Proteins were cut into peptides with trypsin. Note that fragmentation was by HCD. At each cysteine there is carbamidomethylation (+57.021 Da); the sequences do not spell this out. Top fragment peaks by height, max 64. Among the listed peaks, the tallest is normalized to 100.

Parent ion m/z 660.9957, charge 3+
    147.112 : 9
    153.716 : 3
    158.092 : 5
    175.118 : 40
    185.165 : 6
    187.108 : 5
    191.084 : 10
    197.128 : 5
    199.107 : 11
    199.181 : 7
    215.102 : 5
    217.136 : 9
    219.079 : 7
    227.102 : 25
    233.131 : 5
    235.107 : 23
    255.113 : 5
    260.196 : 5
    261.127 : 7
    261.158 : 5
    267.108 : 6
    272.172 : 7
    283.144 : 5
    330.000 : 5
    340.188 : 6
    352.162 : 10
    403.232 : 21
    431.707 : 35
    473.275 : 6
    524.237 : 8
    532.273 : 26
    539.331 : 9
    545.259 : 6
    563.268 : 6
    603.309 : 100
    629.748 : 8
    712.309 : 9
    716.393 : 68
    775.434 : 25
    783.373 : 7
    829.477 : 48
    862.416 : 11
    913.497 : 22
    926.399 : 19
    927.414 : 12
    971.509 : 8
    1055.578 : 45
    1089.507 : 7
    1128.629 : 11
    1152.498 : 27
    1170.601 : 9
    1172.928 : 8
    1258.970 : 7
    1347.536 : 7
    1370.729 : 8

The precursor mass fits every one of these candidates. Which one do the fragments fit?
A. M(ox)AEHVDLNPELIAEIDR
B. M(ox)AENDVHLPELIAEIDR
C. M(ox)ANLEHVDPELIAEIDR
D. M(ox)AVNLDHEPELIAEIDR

Select C (M(ox)ANLEHVDPELIAEIDR).

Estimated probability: 99%
Peak identities: [(158.092, "y1-NH3"), (175.118, "y1"), (187.108, "internal-VD-CO"), (191.084, "a2"), (199.107, "internal-PE-CO"), (215.102, "internal-VD"), (219.079, "b2"), (227.102, "internal-PE"), (267.108, "internal-EH"), (340.188, "internal-PEL"), (352.162, "internal-HVD"), (403.232, "y3"), (532.273, "y4"), (603.309, "y5"), (712.309, "b6"), (716.393, "y6"), (829.477, "y7"), (926.399, "b8"), (1055.578, "y9"), (1152.498, "b10"), (1170.601, "y10")]